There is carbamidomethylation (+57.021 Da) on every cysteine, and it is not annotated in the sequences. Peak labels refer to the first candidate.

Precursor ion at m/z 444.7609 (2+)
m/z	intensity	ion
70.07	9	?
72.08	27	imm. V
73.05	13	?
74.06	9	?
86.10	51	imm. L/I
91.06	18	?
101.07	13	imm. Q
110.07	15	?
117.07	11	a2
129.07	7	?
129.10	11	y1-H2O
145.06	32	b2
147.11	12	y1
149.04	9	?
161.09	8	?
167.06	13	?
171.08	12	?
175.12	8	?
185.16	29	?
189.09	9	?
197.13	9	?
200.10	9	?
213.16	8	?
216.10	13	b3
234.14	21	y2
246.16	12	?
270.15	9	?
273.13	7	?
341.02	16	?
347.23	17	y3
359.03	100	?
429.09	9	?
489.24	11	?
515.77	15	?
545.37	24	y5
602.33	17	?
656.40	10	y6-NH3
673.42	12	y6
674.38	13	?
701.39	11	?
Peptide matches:
1) SGAQVVLSK	almost certain, 99%
PTMs: none | Formula: C38H69N11O13 | Monoisotopic mass: 887.5076 Da | Backbone bonds with an ion: 6 of 8 | Residues the ladder does not order: S1-G2

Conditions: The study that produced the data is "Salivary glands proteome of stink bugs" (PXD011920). Comparative proteomics of salivary glands from two phytophagous stink bugs, the invasive brown marmorated stink bug and the native southern green stink bug, to characterise salivary proteins potentially involved in plant-insect interactions. Salivary glands were dissected from mature females of each species and analysed by LC-MS/MS. Experimental condition: material: salivary glands (mature females); extract: soluble protein, trypsin digest. Enzymatic digestion was performed using trypsin. The experiment used Q Exactive Plus as its mass spectrometer.